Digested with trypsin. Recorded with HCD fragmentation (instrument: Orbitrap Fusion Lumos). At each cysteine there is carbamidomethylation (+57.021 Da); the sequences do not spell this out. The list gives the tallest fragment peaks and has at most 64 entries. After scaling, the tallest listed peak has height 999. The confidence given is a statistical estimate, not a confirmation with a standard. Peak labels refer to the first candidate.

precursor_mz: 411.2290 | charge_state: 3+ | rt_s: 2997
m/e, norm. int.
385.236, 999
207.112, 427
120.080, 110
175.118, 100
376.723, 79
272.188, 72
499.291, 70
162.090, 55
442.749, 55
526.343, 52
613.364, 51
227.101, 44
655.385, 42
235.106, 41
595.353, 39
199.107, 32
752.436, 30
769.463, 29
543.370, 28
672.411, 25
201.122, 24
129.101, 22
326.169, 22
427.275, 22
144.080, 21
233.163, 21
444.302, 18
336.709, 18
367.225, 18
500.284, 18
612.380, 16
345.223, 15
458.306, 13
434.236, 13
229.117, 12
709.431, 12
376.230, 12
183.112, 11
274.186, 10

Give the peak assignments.
immonium F = 120.08 | y1 = 175.12 | int. PE-28 = 199.11 | int. ID-28 = 201.12 | a2 = 207.11 | int. PE = 227.10 | int. ID = 229.12 | b2 = 235.11 | y4^2 = 272.19 | int. IDP = 326.17 | y5^2 = 336.71 | y6-18^2 = 376.23 | y6-17^2 = 376.72 | y6^2 = 385.24 | y3-17 = 427.28 | y7-17^2 = 434.24 | y7^2 = 442.75 | y3 = 444.30 | y8^2 = 499.29 | y4-17 = 526.34 | y4 = 543.37 | int. PEVLR = 595.35 | y5-17 = 655.39 | y5 = 672.41 | y6-17 = 752.44 | y6 = 769.46

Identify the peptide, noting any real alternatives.
SFIDPEVLRR
Chance of being right: 0.99